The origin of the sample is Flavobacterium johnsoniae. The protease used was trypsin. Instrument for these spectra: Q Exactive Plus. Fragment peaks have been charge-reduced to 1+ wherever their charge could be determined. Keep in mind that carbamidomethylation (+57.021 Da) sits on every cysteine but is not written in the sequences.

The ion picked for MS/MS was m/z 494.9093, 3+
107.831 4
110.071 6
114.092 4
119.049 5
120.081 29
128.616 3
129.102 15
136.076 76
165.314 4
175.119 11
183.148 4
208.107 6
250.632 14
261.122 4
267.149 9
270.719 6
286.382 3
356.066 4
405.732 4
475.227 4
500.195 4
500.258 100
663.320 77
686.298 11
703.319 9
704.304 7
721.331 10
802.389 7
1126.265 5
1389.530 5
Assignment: QPFFNSVYPNNR
Estimated confidence: very likely
Modified residues: none | Chemical formula: C68H95N19O19 | Calculated monoisotopic mass: 1481.7052 Da | Explained intensity: 78% | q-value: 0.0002 | Precursor neutral mass: 1481.706 Da | Order not fixed by the main ion series: Q1-S6, P9-N11
Peak assignments: 120.081 [immonium F]; 136.076 [immonium Y]; 175.119 [y1]; 208.107 [b2-H2O]; 250.632 [y4++]; 261.122 [internal YP]; 500.258 [y4]; 663.320 [y5]; 703.319 [b6-H2O]; 704.304 [b6-NH3]; 721.331 [b6]; 802.389 [b7-H2O]